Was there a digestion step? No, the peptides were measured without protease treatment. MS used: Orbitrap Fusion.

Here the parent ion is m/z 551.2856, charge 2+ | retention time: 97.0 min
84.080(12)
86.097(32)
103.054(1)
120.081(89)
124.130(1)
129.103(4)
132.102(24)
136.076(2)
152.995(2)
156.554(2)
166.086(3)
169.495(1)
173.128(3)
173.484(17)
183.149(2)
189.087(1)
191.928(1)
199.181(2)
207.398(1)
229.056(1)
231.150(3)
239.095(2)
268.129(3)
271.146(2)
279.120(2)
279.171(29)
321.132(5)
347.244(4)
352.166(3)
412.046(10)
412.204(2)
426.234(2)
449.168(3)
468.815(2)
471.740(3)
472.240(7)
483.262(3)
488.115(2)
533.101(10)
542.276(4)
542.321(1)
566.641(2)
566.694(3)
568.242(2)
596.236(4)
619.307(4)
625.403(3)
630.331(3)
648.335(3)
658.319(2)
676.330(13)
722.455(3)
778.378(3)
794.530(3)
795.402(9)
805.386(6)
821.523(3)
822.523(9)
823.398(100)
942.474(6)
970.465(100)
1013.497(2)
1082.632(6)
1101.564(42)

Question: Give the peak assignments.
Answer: 84.080 -> immonium K-NH3, 86.097 -> immonium L/I, 120.081 -> immonium F, 132.102 -> y1, 279.171 -> y2, 352.166 -> internal-FGF, 412.204 -> b7^2, 426.234 -> y3, 449.168 -> internal-DEFG, 472.240 -> b4, 483.262 -> y4, 542.276 -> p-H2O^2, 619.307 -> b5, 630.331 -> y5, 648.335 -> a6, 658.319 -> b6-H2O, 676.330 -> b6, 795.402 -> a7, 805.386 -> b7-H2O, 823.398 -> b7, 942.474 -> a8, 970.465 -> b8, 1101.564 -> p

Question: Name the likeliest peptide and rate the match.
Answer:
#1 KVDEFGFFL, near certain, 99%

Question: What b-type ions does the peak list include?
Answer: b4, b5, b6, b7 and b8.